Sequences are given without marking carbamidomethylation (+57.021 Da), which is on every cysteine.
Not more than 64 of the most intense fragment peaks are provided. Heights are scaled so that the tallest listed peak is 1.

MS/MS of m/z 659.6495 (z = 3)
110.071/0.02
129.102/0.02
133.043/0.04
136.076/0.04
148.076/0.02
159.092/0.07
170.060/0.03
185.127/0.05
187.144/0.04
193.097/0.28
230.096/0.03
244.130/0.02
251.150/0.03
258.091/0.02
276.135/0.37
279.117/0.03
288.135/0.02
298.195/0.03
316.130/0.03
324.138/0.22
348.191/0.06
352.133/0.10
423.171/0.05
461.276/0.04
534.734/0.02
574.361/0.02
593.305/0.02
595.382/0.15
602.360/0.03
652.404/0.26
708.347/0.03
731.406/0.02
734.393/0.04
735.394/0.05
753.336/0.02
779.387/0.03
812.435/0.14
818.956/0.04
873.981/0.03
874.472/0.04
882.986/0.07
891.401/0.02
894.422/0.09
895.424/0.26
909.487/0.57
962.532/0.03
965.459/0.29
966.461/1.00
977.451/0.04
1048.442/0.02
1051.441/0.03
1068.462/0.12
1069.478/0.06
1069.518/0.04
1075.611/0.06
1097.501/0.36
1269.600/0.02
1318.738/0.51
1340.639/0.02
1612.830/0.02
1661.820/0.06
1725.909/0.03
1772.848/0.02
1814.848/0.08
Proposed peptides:
#1 WEALHAAECPCGPSLIR[Label:13C(6)15N(4)] | secure, 99%
Formula: C79[13C]6H131N21[15N]4O25S2
Calculated monoisotopic mass: 1975.9272 Da
Error: -0.3 ppm
Backbone bonds with an ion: 10 of 16
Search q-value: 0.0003
Protein match: Holocytochrome c-type synthase (HCCS, P53701)
Observed mass: 1975.927 Da
Fragment matches:
* 185.127 = y1
* 595.382 = y5
* 298.195 = y5++
* 652.404 = y6
* 812.435 = y7
* 909.487 = y8
* 1069.518 = y9
* 1269.600 = y11
* 1340.639 = y12
* 1661.820 = y15
* 316.130 = b2
* 708.347 = b6
* 779.387 = b7
* 1068.462 = b9
* 534.734 = b9++
* 1772.848 = y16-H2O
* 288.135 = a2
* 110.071 = imm. H
* 133.043 = imm. C(cam)
* 159.092 = imm. W

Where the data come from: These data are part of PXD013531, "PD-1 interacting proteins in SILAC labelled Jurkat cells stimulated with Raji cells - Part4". Organism: Homo sapiens. enzyme=trypsin. Instrument for these spectra: Orbitrap Fusion Lumos. Fragment m/z values are singly charged equivalents where a charge could be assigned, and as recorded otherwise.